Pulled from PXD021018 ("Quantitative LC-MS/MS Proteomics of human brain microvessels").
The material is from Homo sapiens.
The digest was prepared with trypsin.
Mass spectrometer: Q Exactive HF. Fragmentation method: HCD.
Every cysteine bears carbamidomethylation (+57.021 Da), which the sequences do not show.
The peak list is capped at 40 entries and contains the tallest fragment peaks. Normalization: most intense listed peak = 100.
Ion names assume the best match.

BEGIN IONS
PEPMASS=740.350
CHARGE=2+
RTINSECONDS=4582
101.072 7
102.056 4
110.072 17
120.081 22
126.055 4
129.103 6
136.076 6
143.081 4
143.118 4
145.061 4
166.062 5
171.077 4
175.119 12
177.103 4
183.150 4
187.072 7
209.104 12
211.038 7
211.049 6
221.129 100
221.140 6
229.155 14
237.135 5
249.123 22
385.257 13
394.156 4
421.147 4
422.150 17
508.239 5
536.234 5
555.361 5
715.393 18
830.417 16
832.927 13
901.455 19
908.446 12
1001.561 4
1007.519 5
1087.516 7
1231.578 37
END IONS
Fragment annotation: 102.056 = E immonium; 120.081 = F immonium; 145.061 = internal GS; 187.072 = internal GE; 221.129 = a2; 229.155 = y2; 249.123 = b2; 385.257 = y3; 555.361 = y5; 715.393 = y6; 830.417 = y7; 901.455 = y8; 1087.516 = y10; 1231.578 = y12
Ranking:
#1 TFGSGEADCGLRPL, 99%
Mods: only the fixed ones | Elemental formula: C62H98N18O22S | Monoisotopic mass: 1478.6824 Da | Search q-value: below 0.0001 | Protein match: Prothrombin (F2, P00734) | Location: 328-341 | Observed mass: 1478.685 Da | Termini: one end was not made by the enzyme | Residues the ladder does not order: T1-F2, G3-S4, G5-E6, G10-L11, P13-L14